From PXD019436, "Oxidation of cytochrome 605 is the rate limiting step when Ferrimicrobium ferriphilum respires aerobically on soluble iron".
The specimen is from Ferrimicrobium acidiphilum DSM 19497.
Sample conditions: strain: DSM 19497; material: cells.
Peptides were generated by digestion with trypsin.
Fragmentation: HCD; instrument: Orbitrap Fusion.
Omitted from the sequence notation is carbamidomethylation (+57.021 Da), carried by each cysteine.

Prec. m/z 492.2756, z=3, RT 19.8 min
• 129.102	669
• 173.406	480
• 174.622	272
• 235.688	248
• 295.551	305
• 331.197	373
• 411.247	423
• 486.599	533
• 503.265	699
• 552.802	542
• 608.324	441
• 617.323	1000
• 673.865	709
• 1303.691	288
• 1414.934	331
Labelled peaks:
617.323,y11^2
673.865,y12^2
503.265,y9^2
552.802,y10^2
486.599,prec-17^3
608.324,y11-18^2
411.247,y3
331.197,y5^2
Possible peptides: {"KIEVTGGEHLHVR": "confident"}
Mods: none
Calculated monoisotopic mass: 1473.8052 Da
Precursor mass error: -0.2 ppm
Bonds covered: 6 of 12
Source protein: Ribonuclease D (rnd, A0A0D8FRB8)
Position in protein: 407-419
Protein's organism: Ferrimicrobium acidiphilum
Precursor neutral mass: 1473.805 Da